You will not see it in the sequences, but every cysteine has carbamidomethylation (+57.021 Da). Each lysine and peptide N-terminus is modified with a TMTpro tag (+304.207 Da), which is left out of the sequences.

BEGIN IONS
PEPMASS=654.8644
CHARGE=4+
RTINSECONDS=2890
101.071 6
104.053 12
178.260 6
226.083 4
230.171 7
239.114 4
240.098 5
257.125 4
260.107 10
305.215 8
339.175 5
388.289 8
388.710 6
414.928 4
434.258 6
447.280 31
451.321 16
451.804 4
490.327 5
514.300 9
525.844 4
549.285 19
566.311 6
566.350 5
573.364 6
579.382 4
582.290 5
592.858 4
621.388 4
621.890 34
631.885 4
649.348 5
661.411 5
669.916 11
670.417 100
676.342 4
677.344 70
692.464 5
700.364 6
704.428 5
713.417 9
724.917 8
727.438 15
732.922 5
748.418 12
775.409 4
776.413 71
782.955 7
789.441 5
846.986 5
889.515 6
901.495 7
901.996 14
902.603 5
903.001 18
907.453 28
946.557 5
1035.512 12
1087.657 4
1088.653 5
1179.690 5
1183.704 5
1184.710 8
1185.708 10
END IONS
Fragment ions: y1 +K 451.321, y2 +D 566.350, y3 +F 713.417, y4++ +K 573.364, y5++ +P 621.890, y5+++ 414.928, y6++ +P 670.417, y6+++ 447.280, y7++ +N 727.438, b1 +E 434.258, b2 +D 549.285, b3 +Q 677.344, b4 +V 776.413, b5 +M 907.453, b6 +Q 1035.512, y6-H2O++ 661.411, y8-NH3++ 782.955, y9-NH3++ 846.986, a3 649.348, a4 748.418, int QQ 257.125, int MQ 260.107, int PPKFD 889.515, Imm-Q 101.071, Imm-M 104.053, whole tag 305.215
Suggested sequence: EDQVMQQNPPKFDK
Probability correct: 99%
Other candidates: n/a
Modified residues: only the fixed ones
Calculated monoisotopic mass: 2615.4199 Da
Share of listed intensity explained: 68%
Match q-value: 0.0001
Residues the ladder does not order: none

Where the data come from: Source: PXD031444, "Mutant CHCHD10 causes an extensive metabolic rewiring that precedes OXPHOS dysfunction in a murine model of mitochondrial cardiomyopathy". The sample derives from Mus musculus. Experimental condition: material: heart. The digesting enzyme was trypsin. The spectra come from Orbitrap Fusion Lumos, and fragmentation was by HCD.